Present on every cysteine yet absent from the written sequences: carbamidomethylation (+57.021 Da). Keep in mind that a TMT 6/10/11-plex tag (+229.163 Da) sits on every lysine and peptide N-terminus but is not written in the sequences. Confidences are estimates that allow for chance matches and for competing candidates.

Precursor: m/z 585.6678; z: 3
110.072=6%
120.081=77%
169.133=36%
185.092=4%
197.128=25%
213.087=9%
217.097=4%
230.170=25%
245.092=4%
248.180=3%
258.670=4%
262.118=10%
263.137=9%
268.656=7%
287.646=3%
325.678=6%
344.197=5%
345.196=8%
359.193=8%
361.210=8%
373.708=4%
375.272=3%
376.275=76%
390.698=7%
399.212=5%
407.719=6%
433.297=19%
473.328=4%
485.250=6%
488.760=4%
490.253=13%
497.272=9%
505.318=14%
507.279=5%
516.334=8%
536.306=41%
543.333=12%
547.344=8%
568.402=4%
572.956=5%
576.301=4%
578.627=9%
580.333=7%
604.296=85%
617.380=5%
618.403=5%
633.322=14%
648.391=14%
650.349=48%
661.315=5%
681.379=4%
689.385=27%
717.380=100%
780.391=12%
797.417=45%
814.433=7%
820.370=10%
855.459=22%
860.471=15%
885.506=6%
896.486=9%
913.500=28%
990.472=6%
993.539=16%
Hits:
  FGITPDLTTM[Oxidation]GK (90%)
PTMs: oxidation on M10
Monoisotopic mass: 1753.9690 Da
Explained intensity: 25%
Bonds covered: 7 of 11
Taxon: Oceanidesulfovibrio marinus
Order taken from the database: F1-I3, P5-D6, L7-T8
Explained peaks:
Imm-F	120.08
y(1)	376.28
tag ion	230.17
y(2)	433.30
b(6)	860.47
b(4)	648.39
b(3)	547.34
y(3)-CH4SO	516.33
y(3)	580.33
y(4)-CH4SO	617.38
y(4)	681.38

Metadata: The sample derives from Oceanidesulfovibrio marinus. Experimental condition: run type: fraction series; strain: CS1; material: cells. Protease used: trypsin. Mass spectrometer: Q Exactive Plus. Fragmentation method: HCD.